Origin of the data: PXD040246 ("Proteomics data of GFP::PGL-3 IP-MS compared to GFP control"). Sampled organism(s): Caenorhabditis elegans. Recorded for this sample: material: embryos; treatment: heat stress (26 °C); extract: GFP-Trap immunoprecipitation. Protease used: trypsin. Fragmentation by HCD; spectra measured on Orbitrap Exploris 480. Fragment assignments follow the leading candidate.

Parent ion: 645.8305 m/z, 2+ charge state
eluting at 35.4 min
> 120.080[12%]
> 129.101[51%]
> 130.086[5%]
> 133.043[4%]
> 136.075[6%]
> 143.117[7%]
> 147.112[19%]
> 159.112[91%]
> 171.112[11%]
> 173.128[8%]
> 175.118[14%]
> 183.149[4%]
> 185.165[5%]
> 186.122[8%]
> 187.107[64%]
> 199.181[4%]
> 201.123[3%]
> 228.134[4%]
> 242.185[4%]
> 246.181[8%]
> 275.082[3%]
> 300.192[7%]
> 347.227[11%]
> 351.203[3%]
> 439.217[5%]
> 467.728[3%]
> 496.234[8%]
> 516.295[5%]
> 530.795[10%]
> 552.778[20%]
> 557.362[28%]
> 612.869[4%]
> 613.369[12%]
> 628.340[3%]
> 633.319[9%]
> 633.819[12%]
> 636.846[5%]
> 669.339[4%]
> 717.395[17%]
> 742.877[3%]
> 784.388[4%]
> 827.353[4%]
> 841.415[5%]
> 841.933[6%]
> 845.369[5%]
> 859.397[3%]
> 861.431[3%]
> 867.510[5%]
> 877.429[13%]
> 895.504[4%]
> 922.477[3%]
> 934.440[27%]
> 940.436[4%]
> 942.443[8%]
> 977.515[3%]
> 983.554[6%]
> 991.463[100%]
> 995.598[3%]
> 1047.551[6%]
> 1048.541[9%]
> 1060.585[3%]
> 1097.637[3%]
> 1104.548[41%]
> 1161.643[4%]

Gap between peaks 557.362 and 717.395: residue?
Spacing 160.033 -> cysteine (C) with carbamidomethylation, residue mass 160.031.

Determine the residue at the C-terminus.
Lysine (K)

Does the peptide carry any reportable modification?
Yes. To report: carbamidomethylation on C6 and carbamidomethylation on C7.

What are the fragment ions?
  147.11 y1 +K
  246.18 y2 +V
  347.23 y3 +T
  557.36 y5 +PL
  717.40 y6 +C(+57.02)
  877.43 y7 +C(+57.02)
  439.22 y7²⁺
  934.44 y8 +G
  467.73 y8²⁺
  991.46 y9 +G
  496.23 y9²⁺
  1104.55 y10 +L
  552.78 y10²⁺
  187.11 b2 +SV
  300.19 b3 +L
  129.10 y1-H2O
  130.09 y1-NH3
  159.11 a2
  143.12 int LG-CO
  171.11 int LG
  173.13 int TV-CO
  201.12 int TV
  228.13 int LGG
  275.08 int GGC(+57.02)
  133.04 C(cam) immonium

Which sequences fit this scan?
SVLGGC(+57.02)C(+57.02)PLTVK
Assignment confidence: secure

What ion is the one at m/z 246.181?
The identity of the m/z 246.181 peak is y2: the last 2 residues (VK), charge 1+.